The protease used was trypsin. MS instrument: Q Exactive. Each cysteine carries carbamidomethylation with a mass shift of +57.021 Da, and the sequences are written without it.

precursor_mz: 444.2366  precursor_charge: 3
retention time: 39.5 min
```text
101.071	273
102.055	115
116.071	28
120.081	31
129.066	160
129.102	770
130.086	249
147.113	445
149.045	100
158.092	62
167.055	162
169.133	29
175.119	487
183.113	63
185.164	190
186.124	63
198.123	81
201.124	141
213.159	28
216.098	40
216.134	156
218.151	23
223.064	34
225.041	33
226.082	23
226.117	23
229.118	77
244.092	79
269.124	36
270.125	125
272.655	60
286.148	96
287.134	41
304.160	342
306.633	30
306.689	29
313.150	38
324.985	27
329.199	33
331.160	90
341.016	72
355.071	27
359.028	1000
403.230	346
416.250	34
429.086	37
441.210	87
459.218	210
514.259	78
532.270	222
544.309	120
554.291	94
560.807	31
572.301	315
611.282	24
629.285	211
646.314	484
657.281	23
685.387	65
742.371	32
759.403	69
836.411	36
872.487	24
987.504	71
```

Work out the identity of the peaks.
101.071 is a2+, 102.055 is Imm-E, 129.066 is b2+, 158.092 is y1-NH3+, 175.119 is y1+, 198.123 is internal SK-H2O, 201.124 is internal DI-CO, 216.098 is b3+, 216.134 is internal SK, 226.082 is internal NE-H2O, 229.118 is internal DI, 244.092 is internal NE, 286.148 is y2-H2O+, 287.134 is y2-NH3+, 304.160 is y2+, 313.150 is internal SKD-H2O, 331.160 is internal SKD, 403.230 is y3+, 441.210 is b5-H2O+, 459.218 is b5+, 514.259 is y4-H2O+, 532.270 is y4+, 544.309 is a6+, 554.291 is b6-H2O+, 572.301 is b6+, 629.285 is y5-NH3+, 646.314 is y5+, 685.387 is b7+, 742.371 is y6-NH3+, 759.403 is y6+, 872.487 is y7+, 987.504 is y8+

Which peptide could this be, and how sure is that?
GASKDILNEVER [very high]

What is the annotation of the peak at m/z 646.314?
m/z 646.314 = y5+; the last 5 residues (NEVER), charge 1+.